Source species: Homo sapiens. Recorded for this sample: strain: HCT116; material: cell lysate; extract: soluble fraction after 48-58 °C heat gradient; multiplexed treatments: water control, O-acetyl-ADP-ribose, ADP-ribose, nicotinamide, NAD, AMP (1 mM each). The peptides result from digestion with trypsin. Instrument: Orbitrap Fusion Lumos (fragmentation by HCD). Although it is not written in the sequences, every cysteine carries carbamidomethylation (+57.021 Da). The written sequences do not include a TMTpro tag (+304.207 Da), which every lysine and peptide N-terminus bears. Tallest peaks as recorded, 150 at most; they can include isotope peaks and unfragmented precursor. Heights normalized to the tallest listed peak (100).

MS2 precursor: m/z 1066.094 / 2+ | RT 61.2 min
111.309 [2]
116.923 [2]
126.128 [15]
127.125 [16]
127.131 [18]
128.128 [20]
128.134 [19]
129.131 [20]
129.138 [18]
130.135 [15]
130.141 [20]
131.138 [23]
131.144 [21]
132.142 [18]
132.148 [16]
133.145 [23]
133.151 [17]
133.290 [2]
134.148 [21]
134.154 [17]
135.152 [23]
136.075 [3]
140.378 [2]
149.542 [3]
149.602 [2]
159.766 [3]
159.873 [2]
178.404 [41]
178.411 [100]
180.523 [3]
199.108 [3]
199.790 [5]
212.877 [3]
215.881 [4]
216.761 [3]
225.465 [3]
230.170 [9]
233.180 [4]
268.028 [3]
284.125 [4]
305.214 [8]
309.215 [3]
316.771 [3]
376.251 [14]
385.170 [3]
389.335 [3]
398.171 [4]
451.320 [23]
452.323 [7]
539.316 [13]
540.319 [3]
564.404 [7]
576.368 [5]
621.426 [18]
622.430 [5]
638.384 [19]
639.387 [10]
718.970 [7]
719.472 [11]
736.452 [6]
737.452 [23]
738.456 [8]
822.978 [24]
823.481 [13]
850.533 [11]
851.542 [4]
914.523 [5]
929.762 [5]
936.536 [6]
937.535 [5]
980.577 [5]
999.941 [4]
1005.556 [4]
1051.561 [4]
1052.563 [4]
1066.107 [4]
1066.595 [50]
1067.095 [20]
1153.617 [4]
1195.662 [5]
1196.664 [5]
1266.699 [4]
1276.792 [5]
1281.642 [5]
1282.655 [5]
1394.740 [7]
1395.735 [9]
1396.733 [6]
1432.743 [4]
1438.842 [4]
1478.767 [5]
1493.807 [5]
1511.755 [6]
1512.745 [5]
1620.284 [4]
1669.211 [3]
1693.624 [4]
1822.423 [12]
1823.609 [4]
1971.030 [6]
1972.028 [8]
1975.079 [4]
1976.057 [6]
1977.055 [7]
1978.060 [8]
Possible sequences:
  AYVVIETDAEDGIK: 99%
PTMs: only the fixed ones; Elemental formula: C83[13C]14H157N17[15N]4O31; Calculated monoisotopic mass: 2130.1705 Da; Taxon: Homo sapiens; Termini: one end was not made by the enzyme; Residues the ladder does not order: E6-T7
Explained peaks: reporter at 126.128; reporter at 127.125; reporter at 127.131; reporter at 128.128; reporter at 128.134; reporter at 129.131; reporter at 129.138; reporter at 130.135; reporter at 130.141; reporter at 131.138; reporter at 131.144; reporter at 132.142; reporter at 132.148; reporter at 133.145; reporter at 133.151; reporter at 134.148; reporter at 134.154; reporter at 135.152; imm Y at 136.075; whole tag at 305.214; b1 at 376.251; y1 at 451.320; y1 iso1 at 452.323; b2 at 539.316; b2 iso1 at 540.319; y2 at 564.404; y3 at 621.426; y3 iso1 at 622.430; b3 at 638.384; b3 iso1 at 639.387; y4 at 736.452; b4 at 737.452; b4 iso1 at 738.456; b5 at 850.533; b5 iso1 at 851.542; y6 at 936.536; y6 iso1 at 937.535; y7 at 1051.561; y7 iso1 at 1052.563; b8 at 1195.662; b8 iso1 at 1196.664; b9 at 1266.699; y9 at 1281.642; y9 iso1 at 1282.655; y10 at 1394.740; b10 at 1395.735; b10 iso1 at 1396.733; y11 at 1493.807